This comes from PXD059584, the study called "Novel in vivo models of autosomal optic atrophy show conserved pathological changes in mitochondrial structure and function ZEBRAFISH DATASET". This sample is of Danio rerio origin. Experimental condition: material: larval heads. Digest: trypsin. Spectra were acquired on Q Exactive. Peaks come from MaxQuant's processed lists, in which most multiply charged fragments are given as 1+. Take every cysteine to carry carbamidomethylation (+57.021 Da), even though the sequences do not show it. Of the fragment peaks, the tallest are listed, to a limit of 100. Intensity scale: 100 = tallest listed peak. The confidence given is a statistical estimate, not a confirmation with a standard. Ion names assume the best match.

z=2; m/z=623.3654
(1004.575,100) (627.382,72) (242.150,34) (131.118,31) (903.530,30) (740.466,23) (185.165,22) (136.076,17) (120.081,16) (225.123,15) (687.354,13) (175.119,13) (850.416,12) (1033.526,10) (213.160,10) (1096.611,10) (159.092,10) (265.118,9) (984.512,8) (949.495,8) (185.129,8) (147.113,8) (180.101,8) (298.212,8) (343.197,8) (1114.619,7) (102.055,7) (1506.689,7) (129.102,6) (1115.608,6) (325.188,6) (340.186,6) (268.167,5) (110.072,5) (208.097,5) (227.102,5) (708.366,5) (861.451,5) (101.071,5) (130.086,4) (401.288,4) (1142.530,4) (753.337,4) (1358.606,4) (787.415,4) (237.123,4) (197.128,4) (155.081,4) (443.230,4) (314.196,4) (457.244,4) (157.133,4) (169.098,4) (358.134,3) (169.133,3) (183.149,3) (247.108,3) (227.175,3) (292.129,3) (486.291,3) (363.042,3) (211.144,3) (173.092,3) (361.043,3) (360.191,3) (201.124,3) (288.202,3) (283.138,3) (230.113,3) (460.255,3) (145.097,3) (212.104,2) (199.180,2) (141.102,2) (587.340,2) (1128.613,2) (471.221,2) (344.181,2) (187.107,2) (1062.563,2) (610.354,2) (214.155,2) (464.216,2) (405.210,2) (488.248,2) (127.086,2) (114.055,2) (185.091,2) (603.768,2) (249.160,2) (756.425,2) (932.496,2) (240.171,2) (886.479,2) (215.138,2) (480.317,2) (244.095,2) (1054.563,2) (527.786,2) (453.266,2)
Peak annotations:
175.12 y1 +R
288.20 y2 +I
401.29 y3 +I
627.38 y5 +PE
314.20 y5++
740.47 y6 +L
903.53 y7 +Y
1004.58 y8 +T
242.15 b2 +LQ
343.20 b3 +T
610.35 y5-NH3
1114.62 y9-H2O
1115.61 y9-NH3
225.12 b2-NH3
325.19 b3-H2O
488.25 b4-H2O
214.16 a2
183.15 int. LP-CO
199.18 int. II-CO
211.14 int. LP
212.10 int. QT-H2O
227.10 int. PE
227.18 int. II
230.11 int. QT
237.12 int. TY-CO
247.11 int. TY-H2O
265.12 int. TY
340.19 int. LPE
101.07 immonium Q
102.06 immonium E
136.08 immonium Y
Candidates:
  LQTYLPEIIR (firm, 99%)
PTMs: none
Elemental formula: C58H96N14O16
Theoretical neutral mass: 1244.7129 Da
Mass error: +2.7 ppm
Matched intensity: 54%
Backbone bonds with an ion: 7 of 9
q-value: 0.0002
Observed mass: 1244.716 Da